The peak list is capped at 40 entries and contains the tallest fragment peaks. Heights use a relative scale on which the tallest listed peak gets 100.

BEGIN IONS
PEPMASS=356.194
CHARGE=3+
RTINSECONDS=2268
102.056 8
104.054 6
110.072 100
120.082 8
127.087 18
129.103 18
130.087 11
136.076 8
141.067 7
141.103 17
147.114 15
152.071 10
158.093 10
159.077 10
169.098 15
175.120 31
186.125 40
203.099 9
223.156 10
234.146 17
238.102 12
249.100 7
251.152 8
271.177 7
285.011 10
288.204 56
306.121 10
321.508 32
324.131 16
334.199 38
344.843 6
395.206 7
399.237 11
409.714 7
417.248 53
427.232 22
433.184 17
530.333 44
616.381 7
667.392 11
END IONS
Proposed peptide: NVGEHIEIR - 99%
Mods: none
Formula: C45H75N15O15
Calculated mass: 1065.5567 Da
Share of listed intensity explained: 63%
Protein: NADH-cytochrome b5 reductase 1 (CBR1, Q59P03)
Location: 137-145
Species: Candida albicans
Measured neutral mass: 1065.560 Da
Order taken from the database: N1-V2, G3-E4
Ion assignments:
175.120  y1 +R
288.204  y2 +I
417.248  y3 +E
530.333  y4 +I
667.392  y5 +H
334.199  y5++
427.232  y7++ +GE
158.093  y1-NH3
271.177  y2-NH3
399.237  y3-H2O
186.125  a2
223.156  internal HI-CO
251.152  internal HI
306.121  internal GEH-H2O
324.131  internal GEH
102.056  immonium E
110.072  immonium H

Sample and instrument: The origin of the sample is Candida albicans. The sample: material: isolated mitochondria; extract: FASP trypsin digest. Peptides were generated by digestion with trypsin. Fragment spectra were generated by HCD and measured on LTQ Orbitrap Elite.